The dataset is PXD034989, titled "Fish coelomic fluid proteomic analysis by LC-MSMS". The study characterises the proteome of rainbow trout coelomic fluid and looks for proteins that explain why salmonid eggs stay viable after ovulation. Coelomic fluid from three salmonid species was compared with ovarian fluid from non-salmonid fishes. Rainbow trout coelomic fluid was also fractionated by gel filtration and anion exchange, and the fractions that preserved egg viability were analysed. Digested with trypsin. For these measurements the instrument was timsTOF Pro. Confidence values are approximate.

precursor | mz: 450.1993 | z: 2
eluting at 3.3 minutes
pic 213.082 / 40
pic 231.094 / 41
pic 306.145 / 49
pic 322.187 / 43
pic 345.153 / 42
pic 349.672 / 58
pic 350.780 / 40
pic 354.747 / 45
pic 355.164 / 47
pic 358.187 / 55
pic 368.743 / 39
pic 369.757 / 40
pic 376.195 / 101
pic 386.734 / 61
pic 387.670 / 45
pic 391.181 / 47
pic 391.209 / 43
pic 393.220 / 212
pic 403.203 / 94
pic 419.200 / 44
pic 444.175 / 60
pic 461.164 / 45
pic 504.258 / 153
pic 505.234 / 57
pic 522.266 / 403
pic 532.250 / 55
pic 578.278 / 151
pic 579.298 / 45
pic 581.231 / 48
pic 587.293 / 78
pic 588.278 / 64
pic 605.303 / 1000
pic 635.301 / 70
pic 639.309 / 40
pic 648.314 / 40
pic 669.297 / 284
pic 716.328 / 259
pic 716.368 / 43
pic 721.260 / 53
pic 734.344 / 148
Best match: TEM[Oxidation]EAFR (98%)
PTMs: oxidation on M3
Elemental formula: C37H58N10O14S
Precursor error: -1.6 ppm
Matched intensity: 58%
Cleavages seen: 4 of 6
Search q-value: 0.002
Observed mass: 898.384 Da
Residues the ladder does not order: T1-E2, F6-R7
Assigned peaks: [(322.187, "y2"), (393.220, "y3"), (522.266, "y4"), (669.297, "y5"), (231.094, "b2"), (376.195, "y3-NH3"), (504.258, "y4-H2O"), (505.234, "y4-NH3"), (605.303, "y5-CH4SO"), (734.344, "y6-CH4SO"), (213.082, "b2-H2O")]